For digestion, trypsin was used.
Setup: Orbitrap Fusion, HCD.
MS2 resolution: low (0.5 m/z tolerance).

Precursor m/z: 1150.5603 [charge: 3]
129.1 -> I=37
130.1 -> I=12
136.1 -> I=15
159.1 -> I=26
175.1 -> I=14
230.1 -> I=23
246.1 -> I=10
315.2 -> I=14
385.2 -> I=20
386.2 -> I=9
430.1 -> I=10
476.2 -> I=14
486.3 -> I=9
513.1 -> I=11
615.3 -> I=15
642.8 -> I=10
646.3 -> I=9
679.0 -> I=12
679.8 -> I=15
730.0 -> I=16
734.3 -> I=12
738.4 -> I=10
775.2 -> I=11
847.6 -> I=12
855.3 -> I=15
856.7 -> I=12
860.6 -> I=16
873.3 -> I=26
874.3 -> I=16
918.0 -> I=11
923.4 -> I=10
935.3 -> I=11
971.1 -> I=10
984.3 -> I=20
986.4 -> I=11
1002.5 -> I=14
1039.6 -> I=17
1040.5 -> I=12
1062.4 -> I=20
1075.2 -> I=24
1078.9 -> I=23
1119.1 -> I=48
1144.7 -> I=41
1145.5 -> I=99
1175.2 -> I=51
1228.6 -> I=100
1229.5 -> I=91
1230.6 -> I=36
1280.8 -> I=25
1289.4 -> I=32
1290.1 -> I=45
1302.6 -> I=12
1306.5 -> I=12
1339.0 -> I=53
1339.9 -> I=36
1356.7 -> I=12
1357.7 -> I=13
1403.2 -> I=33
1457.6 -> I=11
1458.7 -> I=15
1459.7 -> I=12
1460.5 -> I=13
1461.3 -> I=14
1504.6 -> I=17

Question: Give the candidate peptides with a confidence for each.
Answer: ESWQDKVEVLSAGADDYVTKPFHIEEVMAR (prob. 0.99)

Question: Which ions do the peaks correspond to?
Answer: y1 at 175.1, y2 at 246.1, y4 at 476.2, y6 at 734.3, y7 at 847.6, y8 at 984.3, y10 at 1228.6, y11 at 1356.7, y11²⁺ at 679.0, y12 at 1457.6, y14²⁺ at 860.6, y15²⁺ at 918.0, y18²⁺ at 1039.6, y19²⁺ at 1075.2, y21²⁺ at 1175.2, y23²⁺ at 1289.4, y24²⁺ at 1339.0, y26²⁺ at 1460.5, b5 at 646.3, b7 at 873.3, b3-H2O at 385.2, b4-H2O at 513.1, b7-H2O at 855.3, p-H2O³⁺ at 1144.7, Y immonium at 136.1, W immonium at 159.1, b7 isotope at 874.3, y10 isotope at 1229.5